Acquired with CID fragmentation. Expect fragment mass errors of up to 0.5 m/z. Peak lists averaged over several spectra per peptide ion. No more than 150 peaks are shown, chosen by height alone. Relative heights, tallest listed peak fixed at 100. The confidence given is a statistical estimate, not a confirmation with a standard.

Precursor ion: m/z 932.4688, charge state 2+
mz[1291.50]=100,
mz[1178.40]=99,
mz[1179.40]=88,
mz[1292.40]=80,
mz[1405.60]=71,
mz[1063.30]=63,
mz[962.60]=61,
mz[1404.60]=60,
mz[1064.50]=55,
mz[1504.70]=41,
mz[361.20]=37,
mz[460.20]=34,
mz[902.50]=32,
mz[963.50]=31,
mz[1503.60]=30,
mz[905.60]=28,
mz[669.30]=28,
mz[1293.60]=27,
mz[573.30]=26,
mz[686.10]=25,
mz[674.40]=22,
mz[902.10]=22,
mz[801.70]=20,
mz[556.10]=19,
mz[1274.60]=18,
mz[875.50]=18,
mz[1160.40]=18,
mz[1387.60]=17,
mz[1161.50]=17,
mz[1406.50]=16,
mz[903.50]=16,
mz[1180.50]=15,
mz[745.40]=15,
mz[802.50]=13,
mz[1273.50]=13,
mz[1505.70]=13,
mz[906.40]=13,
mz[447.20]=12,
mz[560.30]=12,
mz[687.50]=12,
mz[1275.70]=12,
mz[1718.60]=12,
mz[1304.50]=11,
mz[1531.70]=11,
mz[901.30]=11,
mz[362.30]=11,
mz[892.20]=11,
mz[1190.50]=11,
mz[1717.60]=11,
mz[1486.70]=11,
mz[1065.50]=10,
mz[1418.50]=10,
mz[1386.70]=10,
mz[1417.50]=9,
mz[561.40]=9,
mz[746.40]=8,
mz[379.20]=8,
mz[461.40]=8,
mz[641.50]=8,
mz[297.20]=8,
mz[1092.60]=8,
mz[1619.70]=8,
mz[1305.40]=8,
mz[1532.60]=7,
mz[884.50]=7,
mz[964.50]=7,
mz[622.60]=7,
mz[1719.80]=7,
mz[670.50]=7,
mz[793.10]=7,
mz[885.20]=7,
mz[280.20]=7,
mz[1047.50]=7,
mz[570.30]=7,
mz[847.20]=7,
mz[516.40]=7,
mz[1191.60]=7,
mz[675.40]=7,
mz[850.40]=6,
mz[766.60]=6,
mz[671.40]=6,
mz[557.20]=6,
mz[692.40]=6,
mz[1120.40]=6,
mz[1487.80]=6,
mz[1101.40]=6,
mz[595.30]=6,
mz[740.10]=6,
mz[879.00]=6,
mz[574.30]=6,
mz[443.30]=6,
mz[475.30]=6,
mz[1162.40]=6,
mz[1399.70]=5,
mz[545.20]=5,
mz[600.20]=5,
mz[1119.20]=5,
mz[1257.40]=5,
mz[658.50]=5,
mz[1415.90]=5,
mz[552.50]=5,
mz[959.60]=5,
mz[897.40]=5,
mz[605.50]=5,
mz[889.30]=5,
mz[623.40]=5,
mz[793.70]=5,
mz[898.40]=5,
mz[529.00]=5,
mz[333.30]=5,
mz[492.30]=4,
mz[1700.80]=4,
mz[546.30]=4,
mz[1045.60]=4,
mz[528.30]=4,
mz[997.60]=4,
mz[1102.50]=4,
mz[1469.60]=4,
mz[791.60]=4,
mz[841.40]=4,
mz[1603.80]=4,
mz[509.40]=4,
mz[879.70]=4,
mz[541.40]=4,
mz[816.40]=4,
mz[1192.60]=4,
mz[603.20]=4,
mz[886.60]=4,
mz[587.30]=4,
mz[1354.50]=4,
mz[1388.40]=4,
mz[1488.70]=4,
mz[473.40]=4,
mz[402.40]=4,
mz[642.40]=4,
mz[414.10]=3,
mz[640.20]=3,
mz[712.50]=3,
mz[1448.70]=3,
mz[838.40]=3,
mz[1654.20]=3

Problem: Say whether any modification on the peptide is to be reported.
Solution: Yes. Modification entry: oxidation on M1 and carbamidomethylation on C10.

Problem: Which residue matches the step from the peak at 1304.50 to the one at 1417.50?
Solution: Observed difference: 113.00. Matching residue: leucine or isoleucine (L/I). Residue mass: 113.08.

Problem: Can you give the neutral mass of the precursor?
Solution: The calculation (m/z − 1.00728) × 2 returns 1862.923 Da.

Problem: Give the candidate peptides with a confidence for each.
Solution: M[Oxidation]NVVILDTGC[Carbamidomethyl]ANLNSVK
Confidence in the match: 0.99

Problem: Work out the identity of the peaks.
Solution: 361.20 = b3 | 362.30 = b3+i | 443.30 = b4-NH3 | 447.20 = y4 | 460.20 = b4 | 461.40 = b4+i | 545.20 = a5 | 556.10 = b5-NH3 | 557.20 = b5-NH3+i | 560.30 = y5 | 573.30 = b5 | 574.30 = b5+i | 658.50 = a6 | 669.30 = b6-NH3 | 674.40 = y6 | 675.40 = y6+i | 745.40 = y7 | 746.40 = y7+i | 884.50 = b8-H2O | 902.50 = b8 | 903.50 = b8+i | 905.60 = y8 | 906.40 = y8+i | 959.60 = b9 | 962.60 = y9 | 963.50 = y9+i | 1063.30 = y10 | 1101.40 = b10-H2O | 1178.40 = y11 | 1179.40 = y11+i | 1190.50 = b11 | 1191.60 = b11+i | 1273.50 = y12-H2O | 1274.60 = y12-NH3 | 1275.70 = y12-NH3+i | 1291.50 = y12 | 1292.40 = y12+i | 1304.50 = b12 | 1305.40 = b12+i | 1386.70 = y13-H2O | 1387.60 = y13-NH3 | 1388.40 = y13-NH3+i | 1399.70 = b13-H2O | 1404.60 = y13 | 1417.50 = b13 | 1418.50 = b13+i | 1486.70 = y14-NH3 | 1487.80 = y14-NH3+i | 1503.60 = y14 | 1531.70 = b14 | 1532.60 = b14+i | 1700.80 = b16-NH3 | 1717.60 = b16 | 1718.60 = b16+i

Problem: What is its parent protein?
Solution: Imidazole glycerol phosphate synthase subunit HisH (hisH, P60595), residues 1 to 17.

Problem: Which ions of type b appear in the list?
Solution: b3, b4, b5, b8, b9, b11, b12, b13, b14 and b16.

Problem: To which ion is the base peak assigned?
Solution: Peak at m/z 1291.50, assigned y12: the last 12 residues (LDTGCANLNSVK), charge 1+.

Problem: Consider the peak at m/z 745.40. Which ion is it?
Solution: The annotation at m/z 745.40 is y7, which stands for the last 7 residues (ANLNSVK), charge 1+.